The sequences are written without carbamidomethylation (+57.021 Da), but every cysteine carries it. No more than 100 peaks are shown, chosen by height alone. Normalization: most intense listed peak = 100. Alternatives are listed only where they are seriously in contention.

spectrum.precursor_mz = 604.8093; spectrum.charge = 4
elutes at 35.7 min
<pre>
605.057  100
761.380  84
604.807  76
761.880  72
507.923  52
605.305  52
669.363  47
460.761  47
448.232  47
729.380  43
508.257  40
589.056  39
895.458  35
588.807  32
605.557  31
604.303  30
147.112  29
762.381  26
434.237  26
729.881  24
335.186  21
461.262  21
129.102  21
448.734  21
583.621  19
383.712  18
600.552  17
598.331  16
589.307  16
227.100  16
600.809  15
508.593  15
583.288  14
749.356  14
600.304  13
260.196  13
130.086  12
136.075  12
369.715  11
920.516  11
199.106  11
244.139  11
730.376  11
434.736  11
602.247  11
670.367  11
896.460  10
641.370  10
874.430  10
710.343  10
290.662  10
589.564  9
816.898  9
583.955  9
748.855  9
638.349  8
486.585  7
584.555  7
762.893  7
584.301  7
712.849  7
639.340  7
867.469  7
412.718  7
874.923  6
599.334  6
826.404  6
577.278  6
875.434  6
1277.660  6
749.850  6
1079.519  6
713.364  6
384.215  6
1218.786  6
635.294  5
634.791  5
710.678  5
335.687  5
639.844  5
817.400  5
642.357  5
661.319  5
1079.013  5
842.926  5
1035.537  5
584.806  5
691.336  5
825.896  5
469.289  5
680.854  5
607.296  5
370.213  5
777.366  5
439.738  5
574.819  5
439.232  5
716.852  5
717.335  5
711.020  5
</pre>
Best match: SRPKEAPEPM(ox)ELDGPKGTGYIK (prob. 0.99)
Modified residues: oxidation on M10
Formula: C105H170N28O35S
Precursor error: -1.0 ppm
Backbone bonds with an ion: 16 of 21
Order not shown by the fragments: S1-R2, P3-K4, G17-Y20
Assigned peaks:
y_1-H2O 129.102
y_1-NH3 130.086
imm. Y 136.075
y_1 147.112
internal-PE-CO 199.106
internal-PE 227.100
b_2 244.139
y_2 260.196
b_5-H2O 2+ 290.662
b_6 2+ 335.186
b_6 2+ isotope 335.687
b_7 2+ 383.712
b_7 2+ isotope 384.215
b_8-H2O 2+ 439.232
b_8-H2O 2+ isotope 439.738
b_8 2+ 448.232
b_8 2+ isotope 448.734
y_9 2+ 460.761
y_9 2+ isotope 461.262
b_4 469.289
y_14 3+ 507.923
y_14 3+ isotope 508.257
y_14 3+ 2nd isotope 508.593
y_11 2+ 574.819
y_16 3+ 583.288
y_16 3+ isotope 583.621
y_16 3+ 2nd isotope 583.955
precursor-CH4SO 4+ 588.807
precursor-CH4SO 4+ isotope 589.056
precursor-CH4SO 4+ 2nd isotope 589.307
b_5 598.331
b_5 isotope 599.334
precursor-H2O 4+ 600.304
precursor-NH3 4+ 600.552
precursor-NH3 4+ isotope 600.809
internal-PM(ox)ELD 602.247
internal-PKGTGY 604.303
precursor 4+ 604.807
precursor 4+ isotope 605.057
precursor 4+ 2nd isotope 605.305
precursor 4+ 3rd isotope 605.557
b_11 2+ 634.791
b_11 2+ isotope 635.294
y_6 638.349
y_12 2+ 639.340
y_12 2+ isotope 639.844
a_6 641.370
b_6 669.363
b_6 isotope 670.367
y_13-CH4SO 2+ 680.854
b_12 2+ 691.336
y_13 2+ 712.849
y_14-CH4SO 2+ 729.380
y_14-CH4SO 2+ isotope 729.881
b_13 2+ 748.855
b_13 2+ isotope 749.356
y_14 2+ 761.380
y_14 2+ isotope 761.880
y_14 2+ 2nd isotope 762.381
b_14 2+ 777.366
b_15-H2O 2+ 816.898
b_15-H2O 2+ isotope 817.400
b_15 2+ 825.896
b_15 2+ isotope 826.404
a_8 867.469
y_16 2+ 874.430
b_8 895.458
b_8 isotope 896.460
y_9 920.516
y_10 1035.537
b_20 2+ 1079.013
b_20 2+ isotope 1079.519
y_12 1277.660

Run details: The sample was prepared from Homo sapiens. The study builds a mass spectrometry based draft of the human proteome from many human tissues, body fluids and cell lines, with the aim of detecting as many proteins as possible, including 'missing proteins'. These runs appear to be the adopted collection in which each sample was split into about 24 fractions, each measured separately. Fragmentation by HCD.